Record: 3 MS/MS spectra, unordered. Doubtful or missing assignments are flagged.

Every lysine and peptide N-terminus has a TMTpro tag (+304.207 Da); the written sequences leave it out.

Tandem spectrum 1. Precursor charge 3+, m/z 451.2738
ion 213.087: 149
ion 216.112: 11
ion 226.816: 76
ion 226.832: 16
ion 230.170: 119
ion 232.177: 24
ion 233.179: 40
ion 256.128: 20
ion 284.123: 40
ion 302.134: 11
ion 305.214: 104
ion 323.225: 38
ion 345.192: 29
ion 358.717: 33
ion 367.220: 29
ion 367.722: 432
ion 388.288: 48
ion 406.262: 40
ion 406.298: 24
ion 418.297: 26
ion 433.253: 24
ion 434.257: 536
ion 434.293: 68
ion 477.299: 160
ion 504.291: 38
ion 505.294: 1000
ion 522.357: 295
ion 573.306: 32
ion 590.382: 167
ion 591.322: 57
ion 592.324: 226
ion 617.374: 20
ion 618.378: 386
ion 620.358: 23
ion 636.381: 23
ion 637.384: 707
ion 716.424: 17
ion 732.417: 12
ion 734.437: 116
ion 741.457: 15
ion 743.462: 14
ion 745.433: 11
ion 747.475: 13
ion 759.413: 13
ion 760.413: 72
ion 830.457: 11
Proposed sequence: EIAPDAK (tentative, 50%); EIADPAK (doubtful, 5%)
Two adjacent residues could be the other way round.
Observed mass: 1350.800 Da
Assigned peaks for the leading candidate:
213.087: int. PD
284.123: int. APD
305.214: whole tag
358.717: y4-H2O 2+
367.722: y4 2+
406.262: a1
434.257: b1
434.293: y1-NH3
522.357: y2
590.382: a3
618.378: b3
620.358: y3-NH3
637.384: y3
716.424: y4-H2O
734.437: y4
830.457: b5

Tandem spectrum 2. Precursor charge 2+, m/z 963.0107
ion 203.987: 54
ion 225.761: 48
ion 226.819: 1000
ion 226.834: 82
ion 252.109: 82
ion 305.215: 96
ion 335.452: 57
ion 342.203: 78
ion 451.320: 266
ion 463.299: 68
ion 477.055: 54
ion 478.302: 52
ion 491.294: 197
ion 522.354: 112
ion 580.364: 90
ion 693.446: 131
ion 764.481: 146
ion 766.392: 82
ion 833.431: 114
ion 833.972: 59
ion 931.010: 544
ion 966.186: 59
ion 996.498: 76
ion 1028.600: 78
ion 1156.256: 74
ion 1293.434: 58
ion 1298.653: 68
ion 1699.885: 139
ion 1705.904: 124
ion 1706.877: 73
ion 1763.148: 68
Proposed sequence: WM(+15.99)QMYTALEK (fairly confident, 90%); WMQM(+15.99)YTALEK (doubtful, 5%)
Localization is not certain.
Calculated monoisotopic mass: 1924.0084 Da
Bonds covered: 7 of 9
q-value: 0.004
Organism: Bdellovibrio bacteriovorus
Observed mass: 1924.007 Da
Assigned peaks for the leading candidate:
305.215: whole tag
451.320: y1
463.299: a1
491.294: b1
580.364: y2
693.446: y3
764.481: y4
766.392: b3
833.431: b4-CH4SO
931.010: parent-CH4SO 2+
996.498: b5-CH4SO
1028.600: y6

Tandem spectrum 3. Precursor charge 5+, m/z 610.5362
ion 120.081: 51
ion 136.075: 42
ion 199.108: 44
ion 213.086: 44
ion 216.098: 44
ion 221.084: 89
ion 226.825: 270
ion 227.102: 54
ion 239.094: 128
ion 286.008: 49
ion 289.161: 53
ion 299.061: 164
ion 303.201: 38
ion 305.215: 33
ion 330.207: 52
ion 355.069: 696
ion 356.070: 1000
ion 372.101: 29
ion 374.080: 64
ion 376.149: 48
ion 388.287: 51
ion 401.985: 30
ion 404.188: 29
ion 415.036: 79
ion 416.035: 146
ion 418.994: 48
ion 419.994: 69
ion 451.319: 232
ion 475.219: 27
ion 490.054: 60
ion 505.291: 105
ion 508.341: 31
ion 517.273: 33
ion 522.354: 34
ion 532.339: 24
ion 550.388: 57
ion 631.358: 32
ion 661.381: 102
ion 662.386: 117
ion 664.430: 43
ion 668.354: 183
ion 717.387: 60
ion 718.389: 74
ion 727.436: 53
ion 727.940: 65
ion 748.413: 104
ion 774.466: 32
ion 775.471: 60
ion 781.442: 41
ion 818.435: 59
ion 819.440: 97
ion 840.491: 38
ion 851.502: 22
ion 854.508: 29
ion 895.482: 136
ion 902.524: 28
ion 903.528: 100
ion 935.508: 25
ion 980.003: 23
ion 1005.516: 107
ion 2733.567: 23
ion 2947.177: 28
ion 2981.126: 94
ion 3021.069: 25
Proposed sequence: AEYINPDYVPEPEKMNVK (confident, 99%)
Calculated monoisotopic mass: 3047.6459 Da
Bonds covered: 9 of 17
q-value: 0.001
Organism: Bdellovibrio bacteriovorus
Observed mass: 3047.645 Da
Assigned peaks:
136.075: imm Y
305.215: whole tag
451.319: y1
505.291: b2
550.388: y2
664.430: y3
668.354: b3
727.436: y7 2+
727.940: y7 2+ isotope
781.442: b4
840.491: y9 2+
895.482: b5

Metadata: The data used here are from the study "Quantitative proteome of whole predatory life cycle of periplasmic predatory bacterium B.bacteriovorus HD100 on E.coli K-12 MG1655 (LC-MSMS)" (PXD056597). Taxonomy: Bdellovibrio bacteriovorus HD100. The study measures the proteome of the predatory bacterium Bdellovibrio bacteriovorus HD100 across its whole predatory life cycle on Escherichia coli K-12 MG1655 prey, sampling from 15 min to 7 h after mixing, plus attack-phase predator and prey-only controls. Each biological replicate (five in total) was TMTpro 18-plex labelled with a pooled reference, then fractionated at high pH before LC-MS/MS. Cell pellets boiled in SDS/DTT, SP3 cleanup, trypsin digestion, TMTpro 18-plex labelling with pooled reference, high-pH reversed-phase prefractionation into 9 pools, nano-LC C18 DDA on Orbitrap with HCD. Proteins were cut into peptides with trypsin. Source instrument: Orbitrap Fusion Lumos.